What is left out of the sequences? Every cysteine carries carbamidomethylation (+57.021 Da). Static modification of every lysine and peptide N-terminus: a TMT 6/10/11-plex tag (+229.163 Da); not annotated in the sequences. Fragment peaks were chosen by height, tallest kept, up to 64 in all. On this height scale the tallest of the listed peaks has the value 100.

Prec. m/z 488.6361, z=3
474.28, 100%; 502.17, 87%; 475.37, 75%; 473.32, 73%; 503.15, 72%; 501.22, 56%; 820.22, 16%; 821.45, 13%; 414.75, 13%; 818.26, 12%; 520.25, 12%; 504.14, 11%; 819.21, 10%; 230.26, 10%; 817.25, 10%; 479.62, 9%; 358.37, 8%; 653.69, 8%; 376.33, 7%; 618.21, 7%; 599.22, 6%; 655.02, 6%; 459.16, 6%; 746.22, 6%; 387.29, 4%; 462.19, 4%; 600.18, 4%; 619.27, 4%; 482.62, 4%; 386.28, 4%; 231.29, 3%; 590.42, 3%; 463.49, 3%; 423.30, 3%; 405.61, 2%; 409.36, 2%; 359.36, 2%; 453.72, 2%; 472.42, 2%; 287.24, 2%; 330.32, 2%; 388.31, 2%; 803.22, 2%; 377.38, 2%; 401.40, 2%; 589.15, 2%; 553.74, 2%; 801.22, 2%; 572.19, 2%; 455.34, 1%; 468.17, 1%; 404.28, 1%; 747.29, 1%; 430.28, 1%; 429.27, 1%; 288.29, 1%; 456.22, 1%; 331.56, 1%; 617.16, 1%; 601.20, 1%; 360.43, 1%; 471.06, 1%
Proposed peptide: RLGSTTVGSK 98%
PTMs: only the fixed ones
Calculated monoisotopic mass: 1462.8873 Da
Mass error: -0.6 ppm
Bonds covered: 5 of 9
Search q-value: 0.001
Organism: Mus musculus
Neutral mass: 1462.886 Da
Residues the ladder does not order: L2-T6
Peak assignments: 376.33 (y1), 377.38 (y1 isotope), 386.28 (b1), 423.30 (b6++), 474.28 (y8-H2O++), 501.22 (b8++), 520.25 (y3)

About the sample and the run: Biological source: Mus musculus. Peptides were produced with trypsin as the protease. Which fragmentation method? CID. Fragment masses are of low resolution, good to about 0.5 m/z.